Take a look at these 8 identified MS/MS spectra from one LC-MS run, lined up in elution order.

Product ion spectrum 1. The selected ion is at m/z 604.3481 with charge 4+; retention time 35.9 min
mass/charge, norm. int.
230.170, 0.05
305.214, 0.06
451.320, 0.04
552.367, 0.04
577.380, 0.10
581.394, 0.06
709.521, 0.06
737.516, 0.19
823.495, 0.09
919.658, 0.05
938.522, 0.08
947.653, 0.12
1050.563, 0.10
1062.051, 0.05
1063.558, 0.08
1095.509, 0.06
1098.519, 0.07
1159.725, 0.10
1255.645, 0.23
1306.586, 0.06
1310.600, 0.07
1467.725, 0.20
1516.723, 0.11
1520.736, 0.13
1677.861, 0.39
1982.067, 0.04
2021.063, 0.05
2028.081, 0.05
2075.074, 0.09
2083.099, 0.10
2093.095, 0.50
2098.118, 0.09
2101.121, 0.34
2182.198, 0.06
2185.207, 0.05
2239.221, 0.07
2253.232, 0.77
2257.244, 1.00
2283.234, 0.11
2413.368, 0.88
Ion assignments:
y1 451.320
y2 552.367
y4 823.495
y5 938.522
y8 1255.645
y10 1467.725
y12 1677.861
b1 737.516
b3 947.653
b5 1159.725
a1 709.521
a3 919.658
tag ion 305.214
Likeliest peptide: [+304.2071]-K[+304.2071]PLPDTSEDRDTK[+304.2071], near certain
Modifications: a TMTpro tag on the N-terminus, a TMTpro tag on K1 and a TMTpro tag on K13

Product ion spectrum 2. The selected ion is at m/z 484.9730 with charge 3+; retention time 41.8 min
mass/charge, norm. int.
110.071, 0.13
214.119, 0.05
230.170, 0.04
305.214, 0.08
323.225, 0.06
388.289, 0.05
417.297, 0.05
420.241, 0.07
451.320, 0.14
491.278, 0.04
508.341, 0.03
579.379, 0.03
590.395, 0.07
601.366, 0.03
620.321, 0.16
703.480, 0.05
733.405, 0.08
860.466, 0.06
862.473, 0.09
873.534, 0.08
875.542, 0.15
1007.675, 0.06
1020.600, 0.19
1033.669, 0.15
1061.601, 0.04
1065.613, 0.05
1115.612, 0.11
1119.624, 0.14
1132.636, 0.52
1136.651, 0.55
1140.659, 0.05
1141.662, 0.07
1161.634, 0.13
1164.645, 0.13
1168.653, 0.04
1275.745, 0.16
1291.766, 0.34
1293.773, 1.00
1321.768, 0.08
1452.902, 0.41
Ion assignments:
y1 451.320
y4++ 417.297
y6 1033.669
b1 420.241
b2 491.278
b3 620.321
b4 733.405
y2-NH3 590.395
y3-NH3 703.480
parent 1452.902
tag ion 305.214
Likeliest peptide: [+304.2071]-DAEILRK[+304.2071], very likely
Modifications: a TMTpro tag on the N-terminus and a TMTpro tag on K7
Organism: Rattus norvegicus

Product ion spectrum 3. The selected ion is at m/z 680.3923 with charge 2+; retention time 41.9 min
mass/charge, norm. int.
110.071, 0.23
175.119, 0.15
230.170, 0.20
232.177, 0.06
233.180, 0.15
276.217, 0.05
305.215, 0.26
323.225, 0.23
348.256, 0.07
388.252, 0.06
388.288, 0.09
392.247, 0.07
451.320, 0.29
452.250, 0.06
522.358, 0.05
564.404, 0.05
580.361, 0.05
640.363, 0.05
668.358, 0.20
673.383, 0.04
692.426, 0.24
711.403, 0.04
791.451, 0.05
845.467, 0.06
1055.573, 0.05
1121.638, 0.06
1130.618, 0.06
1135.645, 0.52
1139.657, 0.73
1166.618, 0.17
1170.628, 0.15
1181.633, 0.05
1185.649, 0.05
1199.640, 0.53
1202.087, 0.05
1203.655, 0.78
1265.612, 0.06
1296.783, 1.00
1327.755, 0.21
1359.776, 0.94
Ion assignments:
y1 451.320
y4 692.426
b1 392.247
b3 668.358
a3 640.363
parent 1359.776
tag ion 305.215
Likeliest peptide: [+304.2071]-SFEPSGK[+304.2071], very likely
Modifications: a TMTpro tag on the N-terminus and a TMTpro tag on K7
Organism: Rattus norvegicus

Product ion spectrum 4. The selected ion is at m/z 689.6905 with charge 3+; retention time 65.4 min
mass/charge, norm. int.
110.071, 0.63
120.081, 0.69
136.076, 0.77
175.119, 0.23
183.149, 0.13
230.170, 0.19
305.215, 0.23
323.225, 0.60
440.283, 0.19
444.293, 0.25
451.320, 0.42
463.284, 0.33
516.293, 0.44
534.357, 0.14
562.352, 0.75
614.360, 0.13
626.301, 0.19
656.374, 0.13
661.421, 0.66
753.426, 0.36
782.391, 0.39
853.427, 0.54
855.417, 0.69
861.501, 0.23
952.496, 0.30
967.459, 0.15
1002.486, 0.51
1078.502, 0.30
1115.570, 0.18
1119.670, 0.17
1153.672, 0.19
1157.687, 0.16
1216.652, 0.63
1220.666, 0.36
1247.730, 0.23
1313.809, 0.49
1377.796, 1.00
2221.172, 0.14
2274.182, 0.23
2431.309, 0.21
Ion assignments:
y1 175.119
y5 626.301
y7 782.391
y8 853.427
y9 952.496
b6 855.417
b7 1002.486
b8 1115.570
immonium H 110.071
immonium F 120.081
tag ion 305.215
Likeliest peptide: [+304.2071]-FSSGGDFLVAGVGQEHR, very likely
Modifications: a TMTpro tag on the N-terminus

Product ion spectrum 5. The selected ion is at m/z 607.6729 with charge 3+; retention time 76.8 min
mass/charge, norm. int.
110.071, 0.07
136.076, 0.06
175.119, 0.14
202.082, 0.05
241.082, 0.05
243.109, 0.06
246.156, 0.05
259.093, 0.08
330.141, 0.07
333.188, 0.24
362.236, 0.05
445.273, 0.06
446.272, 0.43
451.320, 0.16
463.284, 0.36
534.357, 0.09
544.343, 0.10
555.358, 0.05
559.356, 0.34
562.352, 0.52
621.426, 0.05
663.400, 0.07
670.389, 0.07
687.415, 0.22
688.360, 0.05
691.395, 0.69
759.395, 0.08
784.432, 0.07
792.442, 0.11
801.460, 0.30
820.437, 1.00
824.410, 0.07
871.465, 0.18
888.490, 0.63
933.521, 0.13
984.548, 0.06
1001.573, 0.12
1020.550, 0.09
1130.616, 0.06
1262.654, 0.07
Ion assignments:
y1 175.119
y2 246.156
y3 333.188
y4 446.272
y5 559.356
y6 687.415
y7 801.460
y8 888.490
y9 1001.573
y10 1130.616
b1 362.236
b2 463.284
b3 562.352
b4 691.395
b5 820.437
b6 933.521
b7 1020.550
b9 1262.654
y6-NH3 670.389
y7-NH3 784.432
y8-NH3 871.465
y9-NH3 984.548
b2-H2O 445.273
b3-H2O 544.343
a3 534.357
a4 663.400
a5 792.442
int SN 202.082
int EE-H2O 241.082
int NQ 243.109
int EE 259.093
int SNQ 330.141
Likeliest peptide: [+304.2071]-GTVEELSNQILSAR, near certain
Modifications: a TMTpro tag on the N-terminus
Organism: Rattus norvegicus

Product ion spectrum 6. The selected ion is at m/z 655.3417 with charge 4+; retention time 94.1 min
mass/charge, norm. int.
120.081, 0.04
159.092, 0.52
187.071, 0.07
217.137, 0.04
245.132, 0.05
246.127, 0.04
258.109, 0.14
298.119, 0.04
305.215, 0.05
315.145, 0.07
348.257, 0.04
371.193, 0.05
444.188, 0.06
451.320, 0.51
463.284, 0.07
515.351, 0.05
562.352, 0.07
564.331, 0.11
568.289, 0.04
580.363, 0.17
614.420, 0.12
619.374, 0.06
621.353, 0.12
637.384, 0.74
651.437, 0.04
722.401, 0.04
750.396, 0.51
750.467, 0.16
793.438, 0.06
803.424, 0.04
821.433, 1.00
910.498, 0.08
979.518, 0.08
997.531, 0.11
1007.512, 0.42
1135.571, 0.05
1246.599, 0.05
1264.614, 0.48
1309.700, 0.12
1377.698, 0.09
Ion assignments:
y1 451.320
y2 580.363
y3 637.384
y4 750.467
y5 910.498
y6 997.531
b2 463.284
b3 564.331
b4 621.353
b5 750.396
b6 821.433
b7 1007.512
b8 1135.571
b9 1264.614
b10 1377.698
y2-H2O 562.352
y3-H2O 619.374
y6-H2O 979.518
b6-H2O 803.424
b9-H2O 1246.599
a5 722.401
a6 793.438
int GE 187.071
int IM-CO 217.137
int IM 245.132
int QE 258.109
int WQ 315.145
int QEI 371.193
int WQE 444.188
immonium W 159.092
tag ion 305.215
Likeliest peptide: [+304.2071]-SATGEAWQEIMLSC[+57.0215]LGEK[+304.2071], near certain
Modifications: a TMTpro tag on the N-terminus, carbamidomethylation on C14 and a TMTpro tag on K18
Organism: Rattus norvegicus

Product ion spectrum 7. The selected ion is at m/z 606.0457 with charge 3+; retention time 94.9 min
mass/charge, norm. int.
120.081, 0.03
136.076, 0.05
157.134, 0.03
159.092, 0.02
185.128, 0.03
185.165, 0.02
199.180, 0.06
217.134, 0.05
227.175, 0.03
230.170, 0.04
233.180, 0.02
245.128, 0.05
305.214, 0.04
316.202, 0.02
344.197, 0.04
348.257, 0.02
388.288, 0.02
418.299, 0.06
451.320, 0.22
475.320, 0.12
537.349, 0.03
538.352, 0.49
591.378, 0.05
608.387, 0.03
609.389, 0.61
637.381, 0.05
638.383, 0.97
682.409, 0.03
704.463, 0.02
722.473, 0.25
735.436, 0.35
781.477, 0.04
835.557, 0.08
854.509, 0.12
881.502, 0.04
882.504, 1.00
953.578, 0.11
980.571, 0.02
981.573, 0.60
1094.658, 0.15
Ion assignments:
y1 451.320
y2 538.352
y3 609.389
y4 722.473
y5 835.557
b1 418.299
b2 475.320
b3 638.383
b4 735.436
b5 882.504
b6 981.573
b7 1094.658
y3-H2O 591.378
y4-H2O 704.463
a5 854.509
a6 953.578
int IA-CO 157.134
int IA 185.128
int II-CO 199.180
int PF-CO 217.134
int II 227.175
int PF 245.128
int PFV 344.197
immonium F 120.081
immonium Y 136.076
tag ion 305.214
Likeliest peptide: [+304.2071]-LGYPFVIIASK[+304.2071], near certain
Modifications: a TMTpro tag on the N-terminus and a TMTpro tag on K11
Organism: Rattus norvegicus

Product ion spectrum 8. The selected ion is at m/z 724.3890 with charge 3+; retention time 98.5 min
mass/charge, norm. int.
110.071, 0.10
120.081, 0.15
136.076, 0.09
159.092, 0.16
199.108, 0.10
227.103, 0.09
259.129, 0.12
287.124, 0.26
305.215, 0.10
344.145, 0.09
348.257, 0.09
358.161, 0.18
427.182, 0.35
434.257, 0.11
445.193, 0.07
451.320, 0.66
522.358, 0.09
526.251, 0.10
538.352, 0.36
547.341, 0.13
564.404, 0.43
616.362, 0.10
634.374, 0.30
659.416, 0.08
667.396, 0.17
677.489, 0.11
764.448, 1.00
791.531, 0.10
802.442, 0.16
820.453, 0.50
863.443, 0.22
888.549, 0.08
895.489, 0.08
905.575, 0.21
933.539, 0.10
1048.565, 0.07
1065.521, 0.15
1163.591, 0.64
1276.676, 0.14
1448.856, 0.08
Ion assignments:
y1 451.320
y2 538.352
y3 667.396
y4 764.448
y5 895.489
b1 434.257
b2 547.341
b3 634.374
b4 820.453
b5 933.539
b6 1048.565
b7 1163.591
b8 1276.676
b3-H2O 616.362
b4-H2O 802.442
int PE-CO 199.108
int PE 227.103
int LDD 344.145
immonium W 159.092
tag ion 305.215
Likeliest peptide: [+304.2071]-ELSWLDDLMPESK[+304.2071], near certain
Modifications: a TMTpro tag on the N-terminus and a TMTpro tag on K13

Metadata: Derived from Rattus norvegicus. Sample details: material: hippocampus; time: aged (70 weeks old at start); tmt mix: ethanol gavage and water gavage rats; fraction: 4. Digestion enzyme: trypsin. Recorded on Q Exactive HF.